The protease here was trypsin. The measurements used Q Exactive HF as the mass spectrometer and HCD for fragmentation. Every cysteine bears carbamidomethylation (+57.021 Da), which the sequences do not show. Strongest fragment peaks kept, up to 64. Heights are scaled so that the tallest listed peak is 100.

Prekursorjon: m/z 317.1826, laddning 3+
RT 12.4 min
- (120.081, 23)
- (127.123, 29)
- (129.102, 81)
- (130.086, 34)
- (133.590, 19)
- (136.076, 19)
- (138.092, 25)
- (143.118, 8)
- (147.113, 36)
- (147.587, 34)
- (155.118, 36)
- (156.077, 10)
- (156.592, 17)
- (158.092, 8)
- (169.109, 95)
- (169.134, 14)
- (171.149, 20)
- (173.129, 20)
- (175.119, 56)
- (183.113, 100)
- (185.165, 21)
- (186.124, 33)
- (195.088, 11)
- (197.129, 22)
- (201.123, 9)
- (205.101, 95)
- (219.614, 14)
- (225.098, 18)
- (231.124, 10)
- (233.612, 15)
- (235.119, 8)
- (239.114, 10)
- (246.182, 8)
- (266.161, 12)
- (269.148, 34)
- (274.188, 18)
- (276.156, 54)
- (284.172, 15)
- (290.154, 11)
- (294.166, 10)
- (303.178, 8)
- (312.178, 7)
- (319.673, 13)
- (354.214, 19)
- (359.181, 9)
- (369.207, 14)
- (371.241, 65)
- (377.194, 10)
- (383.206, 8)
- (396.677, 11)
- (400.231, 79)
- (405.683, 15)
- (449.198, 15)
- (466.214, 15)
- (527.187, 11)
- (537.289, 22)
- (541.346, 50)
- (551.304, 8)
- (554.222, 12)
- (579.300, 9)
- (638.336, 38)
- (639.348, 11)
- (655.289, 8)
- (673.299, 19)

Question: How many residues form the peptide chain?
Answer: Residues: 8.

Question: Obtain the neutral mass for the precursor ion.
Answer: Neutral mass = 3 × (m/z − 1.00728) = 948.526 Da.

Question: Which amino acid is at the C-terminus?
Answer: That is arginine (R).

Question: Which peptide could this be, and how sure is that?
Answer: HRN[+0.9840]GLPVR
Reliability: 98%

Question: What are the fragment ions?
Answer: 147.587 [b2 2+] | 158.092 [y1-NH3] | 175.119 [y1] | 186.124 [y3 2+] | 205.101 [b3 2+] | 225.098 [b4-NH3 2+] | 233.612 [b4 2+] | 274.188 [y2] | 276.156 [b2-H2O] | 290.154 [b5 2+] | 294.166 [b2] | 354.214 [y3-NH3] | 371.241 [y3] | 466.214 [b4] | 541.346 [y5] | 551.304 [a5] | 579.300 [b5] | 639.348 [y6-NH3]

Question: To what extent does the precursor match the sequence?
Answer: Theoretical m/z = 317.1824, thus error = +0.7 ppm.

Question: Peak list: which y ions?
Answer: y1, y2, y3 and y5.

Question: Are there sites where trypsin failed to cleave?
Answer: 1: after R2.